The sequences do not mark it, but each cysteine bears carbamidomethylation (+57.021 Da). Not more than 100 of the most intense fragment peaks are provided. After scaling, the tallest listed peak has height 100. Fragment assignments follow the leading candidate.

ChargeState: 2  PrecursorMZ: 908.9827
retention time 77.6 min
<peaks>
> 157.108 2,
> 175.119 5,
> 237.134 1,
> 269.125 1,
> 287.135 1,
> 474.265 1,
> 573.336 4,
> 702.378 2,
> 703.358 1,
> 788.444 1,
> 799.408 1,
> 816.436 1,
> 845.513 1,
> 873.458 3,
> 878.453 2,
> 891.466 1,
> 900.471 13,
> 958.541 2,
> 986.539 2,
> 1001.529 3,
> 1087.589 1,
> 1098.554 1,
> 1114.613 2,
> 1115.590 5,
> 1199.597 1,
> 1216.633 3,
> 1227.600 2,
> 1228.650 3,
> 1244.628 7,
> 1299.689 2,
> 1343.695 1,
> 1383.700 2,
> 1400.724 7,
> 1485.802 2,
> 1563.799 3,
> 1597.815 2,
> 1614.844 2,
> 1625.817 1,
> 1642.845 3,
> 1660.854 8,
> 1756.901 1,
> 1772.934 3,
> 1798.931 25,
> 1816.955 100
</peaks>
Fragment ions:
y(1)	175.119
y(4)	474.265
y(5)	573.336
y(6)	702.378
y(9)	1001.529
y(10)	1114.613
y(11)	1228.650
y(12)	1299.689
y(14)	1563.799
y(15)	1660.854
b(6)	703.358
b(7)	816.436
b(8)	873.458
b(9)	986.539
b(10)	1115.590
b(11)	1244.628
b(12)	1343.695
b(13)	1400.724
b(15)	1642.845
y(1)-H2O	157.108
y(2)-NH3	287.135
b(2)-NH3	237.134
b(7)-NH3	799.408
b(10)-NH3	1098.554
b(11)-NH3	1227.600
b(13)-NH3	1383.700
b(15)-NH3	1625.817
a(7)	788.444
a(9)	958.541
a(10)	1087.589
a(11)	1216.633
a(15)	1614.844
prec-NH3(2+)	900.471
prec	1816.955
Likeliest peptide: RPYTANLGLEEVGIER (secure)
Mods: none
Cleavages seen: 13 of 15
Source protein: dihydrolipoyl dehydrogenase (g.22764, A0A1B6H2C0)
Residues: 329-344
Precursor neutral mass: 1815.951 Da
Order taken from the database: Y3-T4, I14-E15

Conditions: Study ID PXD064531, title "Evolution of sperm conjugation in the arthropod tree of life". The sample: organism: Cuerna striata; material: spermatostyles (pooled from several males); extract: SDS-PAGE gel slice, in-gel tryptic digest; fraction: gel slice 3. For digestion, trypsin was used. What were the spectra measured on? Orbitrap Fusion Lumos.